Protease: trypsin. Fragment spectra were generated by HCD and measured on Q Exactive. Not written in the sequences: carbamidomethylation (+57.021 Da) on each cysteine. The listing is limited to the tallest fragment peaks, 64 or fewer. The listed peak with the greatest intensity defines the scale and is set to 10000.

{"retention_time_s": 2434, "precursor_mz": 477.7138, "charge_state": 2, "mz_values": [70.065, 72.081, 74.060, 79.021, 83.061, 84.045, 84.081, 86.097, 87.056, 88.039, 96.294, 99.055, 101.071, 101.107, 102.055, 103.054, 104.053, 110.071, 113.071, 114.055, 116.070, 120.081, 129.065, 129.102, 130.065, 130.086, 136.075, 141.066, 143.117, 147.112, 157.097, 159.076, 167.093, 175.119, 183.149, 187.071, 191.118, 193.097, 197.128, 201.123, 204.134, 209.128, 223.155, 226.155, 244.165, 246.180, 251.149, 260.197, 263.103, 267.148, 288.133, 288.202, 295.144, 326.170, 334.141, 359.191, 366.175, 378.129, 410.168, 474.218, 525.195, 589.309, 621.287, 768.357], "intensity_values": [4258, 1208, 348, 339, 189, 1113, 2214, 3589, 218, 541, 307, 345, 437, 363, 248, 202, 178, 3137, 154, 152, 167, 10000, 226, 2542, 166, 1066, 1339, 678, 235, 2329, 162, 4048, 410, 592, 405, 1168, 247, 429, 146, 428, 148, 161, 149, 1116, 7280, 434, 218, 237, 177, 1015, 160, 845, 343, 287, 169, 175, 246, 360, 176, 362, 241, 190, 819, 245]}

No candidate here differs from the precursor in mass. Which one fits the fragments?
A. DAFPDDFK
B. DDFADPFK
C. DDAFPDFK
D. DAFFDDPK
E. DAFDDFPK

D.

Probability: 99%
Interpreted peaks: {"imm P": 70.065, "imm K-NH3": 84.081, "a1": 88.039, "imm K": 101.107, "imm F": 120.081, "y1-H2O": 129.102, "y1-NH3": 130.086, "y1": 147.112, "a2": 159.076, "b2": 187.071, "y2-H2O": 226.155, "y2": 244.165, "int. FD": 263.103, "int. FF-CO": 267.148, "int. FF": 295.144, "b3": 334.141, "y3": 359.191, "int. FDD": 378.129, "int. FFD": 410.168, "y4": 474.218, "int. FFDD": 525.195, "y5": 621.287, "y6": 768.357}